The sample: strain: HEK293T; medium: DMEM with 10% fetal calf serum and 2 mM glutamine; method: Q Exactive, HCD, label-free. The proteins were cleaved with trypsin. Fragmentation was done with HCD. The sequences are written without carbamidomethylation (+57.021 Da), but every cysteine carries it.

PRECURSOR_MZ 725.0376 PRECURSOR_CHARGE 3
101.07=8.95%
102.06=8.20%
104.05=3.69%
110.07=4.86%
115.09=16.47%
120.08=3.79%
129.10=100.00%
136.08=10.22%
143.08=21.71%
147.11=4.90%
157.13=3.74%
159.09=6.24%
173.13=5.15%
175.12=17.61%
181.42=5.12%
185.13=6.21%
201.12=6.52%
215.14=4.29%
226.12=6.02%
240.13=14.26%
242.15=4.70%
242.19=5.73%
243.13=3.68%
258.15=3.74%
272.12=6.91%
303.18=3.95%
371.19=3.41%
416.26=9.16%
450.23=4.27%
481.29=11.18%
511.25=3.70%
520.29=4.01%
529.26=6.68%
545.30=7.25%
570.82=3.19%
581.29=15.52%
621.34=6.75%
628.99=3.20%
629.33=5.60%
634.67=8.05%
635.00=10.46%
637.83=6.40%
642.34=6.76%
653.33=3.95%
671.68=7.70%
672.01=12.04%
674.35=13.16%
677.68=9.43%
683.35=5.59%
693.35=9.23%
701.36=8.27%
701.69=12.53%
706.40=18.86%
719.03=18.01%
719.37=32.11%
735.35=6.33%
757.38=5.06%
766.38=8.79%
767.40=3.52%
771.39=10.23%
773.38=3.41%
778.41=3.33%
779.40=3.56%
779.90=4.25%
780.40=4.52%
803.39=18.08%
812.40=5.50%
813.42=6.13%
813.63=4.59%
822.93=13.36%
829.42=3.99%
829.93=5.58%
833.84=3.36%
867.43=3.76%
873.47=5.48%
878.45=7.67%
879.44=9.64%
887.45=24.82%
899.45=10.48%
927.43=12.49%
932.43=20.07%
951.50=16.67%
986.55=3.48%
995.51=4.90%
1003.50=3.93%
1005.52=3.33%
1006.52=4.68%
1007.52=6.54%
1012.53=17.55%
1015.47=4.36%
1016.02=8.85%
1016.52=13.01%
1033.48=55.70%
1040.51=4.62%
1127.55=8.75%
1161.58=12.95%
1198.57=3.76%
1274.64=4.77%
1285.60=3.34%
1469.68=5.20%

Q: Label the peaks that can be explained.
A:
175.12  y1
303.18  y2
416.26  y3
545.30  y4
674.35  y5
803.39  y6
932.43  y7
1033.48  y8
1161.58  y9
581.29  y9²⁺
637.83  y10²⁺
766.38  y12²⁺
822.93  y13²⁺
887.45  y14²⁺
951.50  y15²⁺
634.67  y15³⁺
1016.02  y16²⁺
677.68  y16³⁺
701.36  y17³⁺
143.08  b2
272.12  b3
529.26  b5
642.34  b6
771.39  b7
899.45  b8
450.23  b8²⁺
1012.53  b9
570.82  b10²⁺
621.34  b11²⁺
1015.47  y8-H2O
693.35  y11-NH3²⁺
757.38  y12-H2O²⁺
878.45  y14-H2O²⁺
511.25  b5-H2O
995.51  b9-NH3
115.09  a2
719.03  precursor-H2O³⁺
719.37  precursor-NH3³⁺
215.14  EL-CO internal
240.13  EK-H2O internal
242.15  QL internal
242.19  LK internal
243.13  EL internal
258.15  EK internal
371.19  LEQ internal
101.07  immonium Q
102.06  immonium E
635.00  y15³⁺ 13C
701.69  y17³⁺ 13C
1016.52  y16²⁺ 13C

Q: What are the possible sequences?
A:
1) AAEKELEQLKTEEEELQR, probability 0.99